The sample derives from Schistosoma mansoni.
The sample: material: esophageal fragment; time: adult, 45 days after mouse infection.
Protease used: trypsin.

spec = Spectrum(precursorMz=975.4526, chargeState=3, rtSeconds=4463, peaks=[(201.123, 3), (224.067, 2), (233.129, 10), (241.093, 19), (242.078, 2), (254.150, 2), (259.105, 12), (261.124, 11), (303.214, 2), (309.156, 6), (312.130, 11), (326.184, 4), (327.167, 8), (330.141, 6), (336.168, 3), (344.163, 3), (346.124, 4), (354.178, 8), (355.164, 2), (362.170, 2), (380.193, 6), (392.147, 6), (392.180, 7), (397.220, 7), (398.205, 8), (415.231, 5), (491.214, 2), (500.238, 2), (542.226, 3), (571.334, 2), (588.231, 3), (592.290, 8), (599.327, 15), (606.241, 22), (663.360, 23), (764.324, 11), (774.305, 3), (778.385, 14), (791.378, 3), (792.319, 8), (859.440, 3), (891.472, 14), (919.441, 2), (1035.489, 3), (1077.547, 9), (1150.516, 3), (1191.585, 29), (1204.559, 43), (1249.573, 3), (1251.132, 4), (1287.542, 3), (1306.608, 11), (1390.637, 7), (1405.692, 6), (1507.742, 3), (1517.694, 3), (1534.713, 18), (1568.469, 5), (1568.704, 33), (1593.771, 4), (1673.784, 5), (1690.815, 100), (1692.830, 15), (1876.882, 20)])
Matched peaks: 1690.815 [y14]; 1191.585 [y9]; 663.360 [y5]; 606.241 [int PYTED]; 1876.882 [y15]; 241.093 [b3-H2O]; 891.472 [y7]; 778.385 [y6]; 259.105 [b3]; 261.124 [int PY]; 1306.608 [y10]; 233.129 [int PY-CO]; 1077.547 [y8]; 792.319 [int PYTEDW]; 354.178 [b4-H2O]; 1405.692 [y11]; 1673.784 [y14-NH3]; 1593.771 [y13]; 346.124 [int TED]; 344.163 [int PYT-H2O]; 201.123 [int SI]; 491.214 [int PYTE]; 242.078 [b3-NH3]; 303.214 [y2]; 500.238 [int PSTVD]; 362.170 [int PYT]; 355.164 [b4-NH3]
Top hit: GNSIAPYTEDWPSTVDNWIDSSWKR, probability 99%
Modifications: none; Elemental formula: C131H186N34O43; Theoretical neutral mass: 2923.3413 Da; Mass error: -1.8 ppm; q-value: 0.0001; Precursor neutral mass: 2923.336 Da